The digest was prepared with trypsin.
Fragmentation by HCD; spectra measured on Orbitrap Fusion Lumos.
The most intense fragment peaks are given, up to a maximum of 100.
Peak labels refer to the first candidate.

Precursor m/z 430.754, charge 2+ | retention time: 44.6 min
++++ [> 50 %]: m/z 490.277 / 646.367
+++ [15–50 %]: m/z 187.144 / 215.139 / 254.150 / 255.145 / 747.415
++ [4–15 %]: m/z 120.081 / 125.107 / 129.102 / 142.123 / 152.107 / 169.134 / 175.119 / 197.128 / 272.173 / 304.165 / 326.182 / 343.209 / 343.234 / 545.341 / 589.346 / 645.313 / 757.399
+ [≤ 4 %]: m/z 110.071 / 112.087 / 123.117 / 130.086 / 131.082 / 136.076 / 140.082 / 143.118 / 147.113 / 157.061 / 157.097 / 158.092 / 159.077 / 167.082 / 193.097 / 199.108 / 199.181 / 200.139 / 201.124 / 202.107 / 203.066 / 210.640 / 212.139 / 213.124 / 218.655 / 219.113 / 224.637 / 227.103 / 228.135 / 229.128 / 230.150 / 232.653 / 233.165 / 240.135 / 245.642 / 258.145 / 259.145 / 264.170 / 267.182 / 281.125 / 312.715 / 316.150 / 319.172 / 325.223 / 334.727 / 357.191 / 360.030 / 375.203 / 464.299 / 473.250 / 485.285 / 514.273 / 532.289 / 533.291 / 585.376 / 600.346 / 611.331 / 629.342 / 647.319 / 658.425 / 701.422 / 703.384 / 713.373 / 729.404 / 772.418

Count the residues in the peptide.
8 residues long.

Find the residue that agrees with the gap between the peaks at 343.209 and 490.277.
The gap comes to 147.068. The residue that fits is phenylalanine (F), residue mass 147.068.

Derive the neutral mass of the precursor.
The neutral mass is 859.493 Da, from (m/z − 1.00728) × 2.

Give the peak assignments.
175.12: y1 +R, 272.17: y2 +P, 343.21: y3 +A, 490.28: y4 +F, 245.64: y4^2, 646.37: y6 +GV, 747.42: y7 +T, 215.14: b2 +LT, 158.09: y1-NH3, 255.15: y2-NH3, 326.18: y3-NH3, 473.25: y4-NH3, 629.34: y6-NH3, 729.40: y7-H2O, 197.13: b2-H2O, 254.15: b3-H2O, 187.14: a2, 129.10: int GV-CO, 131.08: int TG-CO, 157.10: int GV, 159.08: int TG, 219.11: int FA, 240.14: int TGV-H2O, 258.15: int TGV, 304.17: int GVF, 375.20: int GVFA, 112.09: imm(R-NH3), 120.08: imm(F)

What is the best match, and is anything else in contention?
LTGVFAPR (90%)